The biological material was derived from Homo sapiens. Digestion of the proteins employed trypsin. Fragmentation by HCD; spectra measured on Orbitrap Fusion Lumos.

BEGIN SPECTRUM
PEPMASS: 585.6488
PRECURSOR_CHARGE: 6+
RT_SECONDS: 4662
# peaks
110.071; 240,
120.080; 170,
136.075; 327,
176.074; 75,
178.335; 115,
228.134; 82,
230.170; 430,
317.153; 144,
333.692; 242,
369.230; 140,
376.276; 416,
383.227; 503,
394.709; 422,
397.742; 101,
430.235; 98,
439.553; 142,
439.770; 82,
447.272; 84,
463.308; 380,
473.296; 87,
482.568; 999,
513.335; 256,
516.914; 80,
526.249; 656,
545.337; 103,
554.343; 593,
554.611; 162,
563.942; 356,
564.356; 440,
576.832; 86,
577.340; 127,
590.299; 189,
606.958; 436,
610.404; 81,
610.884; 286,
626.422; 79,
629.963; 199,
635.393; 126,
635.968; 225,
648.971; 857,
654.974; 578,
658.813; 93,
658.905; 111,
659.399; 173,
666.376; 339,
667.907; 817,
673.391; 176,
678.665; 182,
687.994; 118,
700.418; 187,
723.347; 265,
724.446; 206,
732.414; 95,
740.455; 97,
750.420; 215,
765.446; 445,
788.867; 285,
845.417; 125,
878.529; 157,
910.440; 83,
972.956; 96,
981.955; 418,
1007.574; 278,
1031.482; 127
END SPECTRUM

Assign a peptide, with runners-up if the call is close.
{"(tmt)-TREGN(deam)DLYHEMIESGVINLK(tmt)DATSK(tmt)": "95%"}

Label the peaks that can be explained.
482.568	b10^3
667.907	y8^2
526.249	b11^3
554.343	y6^2
654.974	b15^3
564.356	y3
606.958	b13^3
230.170	intact tag
394.709	b5^2
981.955	b15^2
376.276	y1
463.308	y2
563.942	b12^3
136.075	immonium Y
610.884	y7^2
788.867	b11^2
723.347	b10^2
110.071	immonium H
635.968	b14^3
750.420	y5
724.446	y9^2
590.299	b8^2
700.418	int. NLK(tmt)D
659.399	y8-NH3^2
439.553	b9^3
635.393	y4
845.417	b12^2
687.994	b16^3
658.905	y8-H2O^2
545.337	y6-H2O^2
972.956	b15-H2O^2
732.414	y5-H2O
228.134	int. IN

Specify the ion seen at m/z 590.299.
The peak at m/z 590.299 is assigned to b8^2, which represents the first 8 residues (TREGNDLY), charge 2+.

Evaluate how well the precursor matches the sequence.
The mass error is +0.1 ppm, as the calculated m/z is 585.6487.

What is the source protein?
ATP synthase F(1) complex subunit beta, mitochondrial (ATP5F1B, P06576), residues 240 to 264.